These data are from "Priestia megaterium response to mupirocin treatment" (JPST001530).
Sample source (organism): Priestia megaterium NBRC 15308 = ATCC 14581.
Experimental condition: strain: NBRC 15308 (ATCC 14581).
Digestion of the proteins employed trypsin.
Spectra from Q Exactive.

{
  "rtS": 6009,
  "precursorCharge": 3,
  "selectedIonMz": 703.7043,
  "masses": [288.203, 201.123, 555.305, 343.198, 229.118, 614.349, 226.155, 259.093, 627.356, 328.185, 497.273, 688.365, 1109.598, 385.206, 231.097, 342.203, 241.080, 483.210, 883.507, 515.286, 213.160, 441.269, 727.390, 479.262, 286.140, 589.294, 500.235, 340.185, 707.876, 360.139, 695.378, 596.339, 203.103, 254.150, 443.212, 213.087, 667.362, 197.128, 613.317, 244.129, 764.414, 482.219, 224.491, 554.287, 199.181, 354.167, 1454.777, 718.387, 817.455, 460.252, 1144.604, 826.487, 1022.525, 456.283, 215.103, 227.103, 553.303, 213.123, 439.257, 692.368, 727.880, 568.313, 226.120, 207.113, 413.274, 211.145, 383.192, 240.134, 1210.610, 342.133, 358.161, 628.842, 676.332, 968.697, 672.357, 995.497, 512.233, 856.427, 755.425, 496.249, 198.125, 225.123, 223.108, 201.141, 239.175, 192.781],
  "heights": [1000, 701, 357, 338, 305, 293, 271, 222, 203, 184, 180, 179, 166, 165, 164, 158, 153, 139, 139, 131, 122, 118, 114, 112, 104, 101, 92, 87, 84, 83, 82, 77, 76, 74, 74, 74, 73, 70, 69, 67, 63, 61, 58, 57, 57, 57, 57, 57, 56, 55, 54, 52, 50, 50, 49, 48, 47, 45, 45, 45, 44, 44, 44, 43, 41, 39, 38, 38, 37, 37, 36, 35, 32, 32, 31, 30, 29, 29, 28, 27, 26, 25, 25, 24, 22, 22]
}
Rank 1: (pyro)-QLEEVLASFPEGAKPNLQR
How sure: 99%
Mods: cyclisation to pyroglutamate on the N-terminus
Interpreted peaks: 627.356 (y5+) | 826.487 (y7+) | 883.507 (y8+) | 1109.598 (y10+) | 555.305 (y10++) | 628.842 (y11++) | 672.357 (y12++) | 707.876 (y13++) | 764.414 (y14++) | 225.123 (b2+) | 354.167 (b3+) | 483.210 (b4+) | 207.113 (b2-H2O+) | 197.128 (a2+)